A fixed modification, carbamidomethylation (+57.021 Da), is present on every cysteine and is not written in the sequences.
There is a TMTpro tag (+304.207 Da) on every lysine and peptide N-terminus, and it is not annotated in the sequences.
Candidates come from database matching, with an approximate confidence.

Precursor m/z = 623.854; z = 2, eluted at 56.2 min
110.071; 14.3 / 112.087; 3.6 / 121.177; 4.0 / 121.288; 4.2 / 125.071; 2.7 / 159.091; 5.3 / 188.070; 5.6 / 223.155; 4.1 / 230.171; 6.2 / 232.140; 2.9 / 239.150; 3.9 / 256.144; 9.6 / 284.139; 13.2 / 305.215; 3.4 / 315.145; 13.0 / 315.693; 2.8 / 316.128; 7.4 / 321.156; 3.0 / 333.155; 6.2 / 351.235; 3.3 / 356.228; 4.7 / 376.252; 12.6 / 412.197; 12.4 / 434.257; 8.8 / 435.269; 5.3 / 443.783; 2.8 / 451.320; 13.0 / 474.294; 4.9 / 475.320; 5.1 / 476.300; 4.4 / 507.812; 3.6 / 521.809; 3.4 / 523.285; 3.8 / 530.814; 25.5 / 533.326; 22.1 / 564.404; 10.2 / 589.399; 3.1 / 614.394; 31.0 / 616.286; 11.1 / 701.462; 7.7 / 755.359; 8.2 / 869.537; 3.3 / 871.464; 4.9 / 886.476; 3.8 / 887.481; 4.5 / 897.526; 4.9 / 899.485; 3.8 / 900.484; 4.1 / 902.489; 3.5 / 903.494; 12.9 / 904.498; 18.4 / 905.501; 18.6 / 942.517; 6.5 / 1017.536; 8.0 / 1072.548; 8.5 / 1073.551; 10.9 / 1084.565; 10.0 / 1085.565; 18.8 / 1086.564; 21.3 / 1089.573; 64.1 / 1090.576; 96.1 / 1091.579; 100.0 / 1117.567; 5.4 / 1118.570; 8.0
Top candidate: AVRPWQW
How sure: moderate
Neutral mass: 1245.693 Da
Annotation: 112.087 (R-NH3 immonium); 159.091 (W immonium); 305.215 (intact tag); 315.145 (y2-H2O); 316.128 (y2-NH3); 333.155 (y2); 356.228 (b4-NH3++); 376.252 (b1); 475.320 (b2); 521.809 (b6++); 614.394 (b3-NH3); 616.286 (y4); 755.359 (y5-NH3); 871.464 (y6); 897.526 (b5-NH3)

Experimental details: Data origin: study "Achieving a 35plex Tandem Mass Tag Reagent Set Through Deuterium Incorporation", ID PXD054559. The sample comes from Homo sapiens. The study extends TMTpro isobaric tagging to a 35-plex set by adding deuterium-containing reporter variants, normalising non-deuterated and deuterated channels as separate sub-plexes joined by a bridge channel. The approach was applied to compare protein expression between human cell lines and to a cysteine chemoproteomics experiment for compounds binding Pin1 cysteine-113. The peptides result from digestion with trypsin. Peptide fragmentation: HCD.